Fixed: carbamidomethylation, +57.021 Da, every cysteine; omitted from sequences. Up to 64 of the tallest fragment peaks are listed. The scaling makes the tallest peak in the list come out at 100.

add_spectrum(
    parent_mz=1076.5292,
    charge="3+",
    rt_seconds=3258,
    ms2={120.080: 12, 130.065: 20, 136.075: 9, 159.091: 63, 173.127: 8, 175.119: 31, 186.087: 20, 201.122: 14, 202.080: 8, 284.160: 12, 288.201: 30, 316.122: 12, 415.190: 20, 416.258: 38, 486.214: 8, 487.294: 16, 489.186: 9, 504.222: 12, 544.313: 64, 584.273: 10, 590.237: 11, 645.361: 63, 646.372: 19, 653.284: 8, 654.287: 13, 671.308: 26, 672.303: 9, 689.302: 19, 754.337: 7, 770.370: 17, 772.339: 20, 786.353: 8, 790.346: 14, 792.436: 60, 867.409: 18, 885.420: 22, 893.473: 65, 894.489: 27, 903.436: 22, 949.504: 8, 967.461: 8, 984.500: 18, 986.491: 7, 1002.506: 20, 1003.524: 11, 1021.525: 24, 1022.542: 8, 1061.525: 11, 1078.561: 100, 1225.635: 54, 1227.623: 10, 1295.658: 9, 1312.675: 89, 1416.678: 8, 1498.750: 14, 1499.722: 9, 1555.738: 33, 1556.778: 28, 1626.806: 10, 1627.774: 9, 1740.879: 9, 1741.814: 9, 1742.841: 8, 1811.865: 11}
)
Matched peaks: 175.119 is y1+ | 288.201 is y2+ | 416.258 is y3+ | 487.294 is y4+ | 544.313 is y5+ | 645.361 is y6+ | 792.436 is y7+ | 893.473 is y8+ | 1021.525 is y9+ | 1078.561 is y10+ | 1225.635 is y11+ | 1312.675 is y12+ | 1498.750 is y13+ | 1555.738 is y14+ | 1626.806 is y15+ | 1740.879 is y16+ | 1811.865 is y17+ | 201.122 is b2+ | 504.222 is b5+ | 689.302 is b7+ | 790.346 is b8+ | 903.436 is b9+ | 1002.506 is b10+ | 1416.678 is b14+ | 1003.524 is y9-H2O+ | 1061.525 is y10-NH3+ | 1295.658 is y12-NH3+ | 284.160 is b3-H2O+ | 486.214 is b5-H2O+ | 671.308 is b7-H2O+ | 772.339 is b8-H2O+ | 885.420 is b9-H2O+ | 984.500 is b10-H2O+ | 173.127 is a2+ | 186.087 is GQ internal | 202.080 is SN internal | 316.122 is SNN internal | 415.190 is VSNN internal | 120.080 is imm. F | 159.091 is imm. W
Possible sequences:
#1 VTTSDGQTIVSNNVANAGWSFGQTFTGAQLR: confident
PTMs: none
Formula: C139H215N41O48
Source protein: Expansin-A1 (EXPA1, Q9C554)
Location: 220-250
Protein's organism: Arabidopsis thaliana
Observed mass: 3226.566 Da

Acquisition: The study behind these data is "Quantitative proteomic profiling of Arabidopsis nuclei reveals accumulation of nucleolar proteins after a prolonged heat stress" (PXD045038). Organism: Arabidopsis thaliana. Sample conditions: strain: Col-0; material: seedling nuclei; time: 15-day-old seedlings; medium: MS medium with 1% sucrose; extract: nuclear protein extract. Proteolysis: trypsin. These spectra were measured on Q Exactive Plus.